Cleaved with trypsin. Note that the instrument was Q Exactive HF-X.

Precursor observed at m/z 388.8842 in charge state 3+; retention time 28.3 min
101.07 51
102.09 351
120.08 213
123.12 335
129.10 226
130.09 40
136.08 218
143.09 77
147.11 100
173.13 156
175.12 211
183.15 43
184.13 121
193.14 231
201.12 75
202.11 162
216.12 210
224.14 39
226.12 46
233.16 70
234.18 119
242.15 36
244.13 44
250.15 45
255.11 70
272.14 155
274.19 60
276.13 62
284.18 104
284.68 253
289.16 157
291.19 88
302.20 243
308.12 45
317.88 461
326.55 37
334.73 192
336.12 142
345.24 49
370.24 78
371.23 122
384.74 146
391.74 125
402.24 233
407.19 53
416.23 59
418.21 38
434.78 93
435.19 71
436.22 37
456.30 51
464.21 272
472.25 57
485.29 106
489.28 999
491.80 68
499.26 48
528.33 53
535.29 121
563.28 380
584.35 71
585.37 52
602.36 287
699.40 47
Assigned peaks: 175.12 [y1 +R], 289.16 [y2 +N], 402.24 [y3 +L], 489.28 [y4 +S], 602.36 [y5 +L], 244.13 [b2 +KD], 464.21 [b4 +GY], 563.28 [b5 +V], 272.14 [y2-NH3], 472.25 [y4-NH3], 584.35 [y5-H2O], 226.12 [b2-H2O], 436.22 [a4], 535.29 [a5], 336.12 [int(DGY)], 435.19 [int(DGYV)], 136.08 [imm Y]
Top candidate: KDGYVLSLNR
Match probability: 0.99
Other candidates: -
Modifications: none; Error: +0.8 ppm; Matched intensity: 39%; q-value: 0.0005; Precursor neutral mass: 1163.631 Da; Order taken from the database: K1-D2, G3-Y4